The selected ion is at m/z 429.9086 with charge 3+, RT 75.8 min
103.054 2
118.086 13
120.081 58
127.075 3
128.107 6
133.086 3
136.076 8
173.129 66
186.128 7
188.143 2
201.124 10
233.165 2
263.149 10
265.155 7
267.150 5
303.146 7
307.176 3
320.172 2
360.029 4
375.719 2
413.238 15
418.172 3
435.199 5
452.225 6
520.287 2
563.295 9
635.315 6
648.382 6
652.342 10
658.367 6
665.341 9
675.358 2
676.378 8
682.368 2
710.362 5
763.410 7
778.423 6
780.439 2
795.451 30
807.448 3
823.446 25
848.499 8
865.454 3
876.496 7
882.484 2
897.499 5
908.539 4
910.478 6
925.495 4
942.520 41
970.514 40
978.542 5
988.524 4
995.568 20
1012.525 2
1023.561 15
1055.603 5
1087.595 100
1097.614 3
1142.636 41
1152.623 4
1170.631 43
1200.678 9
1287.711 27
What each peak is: 118.086 y(1); 120.081 Imm-F; 136.076 Imm-Y; 173.129 a(2); 201.124 b(2); 265.155 y(2); 320.172 internal YR; 435.199 internal YRD; 520.287 b(4); 563.295 internal YRDK; 635.315 b(5); 763.410 b(6); 848.499 a(7); 876.496 b(7); 995.568 a(8); 1023.561 b(8); 1087.595 y(8); 1142.636 a(9); 1152.623 b(9)-18; 1170.631 b(9); 1200.678 y(9); 1287.711 precursor
First choice: SIYRDKLFFV (99%)
Formula: C63H94N14O15
Error: +1.3 ppm
Bond coverage: 8 of 9
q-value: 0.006
Protein match: AP-3 complex subunit mu-1 (AP3M1, Q9Y2T2)
Protein's organism: Homo sapiens
Neutral mass: 1286.704 Da
Order taken from the database: Y3-R4

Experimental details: Species of origin: Homo sapiens. Enzyme: none (no digestion step). Spectrometer: Orbitrap Fusion.